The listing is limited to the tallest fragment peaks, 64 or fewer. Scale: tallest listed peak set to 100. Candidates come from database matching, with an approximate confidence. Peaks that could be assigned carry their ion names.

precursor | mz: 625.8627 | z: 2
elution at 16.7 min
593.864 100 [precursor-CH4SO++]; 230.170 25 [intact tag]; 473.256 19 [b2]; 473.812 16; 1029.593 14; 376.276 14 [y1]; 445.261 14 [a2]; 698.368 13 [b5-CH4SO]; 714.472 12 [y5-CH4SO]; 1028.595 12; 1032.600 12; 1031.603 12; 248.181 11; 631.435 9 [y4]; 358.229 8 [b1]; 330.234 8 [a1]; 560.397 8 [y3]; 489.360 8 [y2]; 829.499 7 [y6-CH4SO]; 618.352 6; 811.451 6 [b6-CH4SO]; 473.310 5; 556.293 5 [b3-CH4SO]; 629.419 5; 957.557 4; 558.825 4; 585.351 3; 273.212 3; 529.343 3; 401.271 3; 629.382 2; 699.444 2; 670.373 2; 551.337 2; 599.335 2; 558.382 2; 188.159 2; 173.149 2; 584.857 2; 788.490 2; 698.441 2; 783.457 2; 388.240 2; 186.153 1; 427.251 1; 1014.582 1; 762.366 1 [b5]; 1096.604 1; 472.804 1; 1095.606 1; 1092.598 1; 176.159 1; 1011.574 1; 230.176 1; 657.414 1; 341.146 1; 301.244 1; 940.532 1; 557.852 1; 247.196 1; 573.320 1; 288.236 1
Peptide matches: {"[TMT6plex]-QDM[Oxidation]AALK[TMT6plex]": "confident"}
Modified residues: a TMT 6/10/11-plex tag on the N-terminus, oxidation on M3 and a TMT 6/10/11-plex tag on K7; Elemental formula: C48[13C]8H97N11[15N]2O16S; Share of listed intensity explained: 62%; Bond coverage: 6 of 6; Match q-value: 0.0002; Neutral mass: 1249.711 Da

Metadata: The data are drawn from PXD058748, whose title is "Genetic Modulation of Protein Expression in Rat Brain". The sample is from Rattus norvegicus. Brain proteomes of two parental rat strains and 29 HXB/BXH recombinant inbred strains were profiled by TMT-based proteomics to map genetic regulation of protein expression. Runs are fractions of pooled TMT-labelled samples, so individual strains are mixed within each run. Digestion: trypsin. Spectra were acquired by HCD fragmentation; the instrument was Orbitrap Fusion.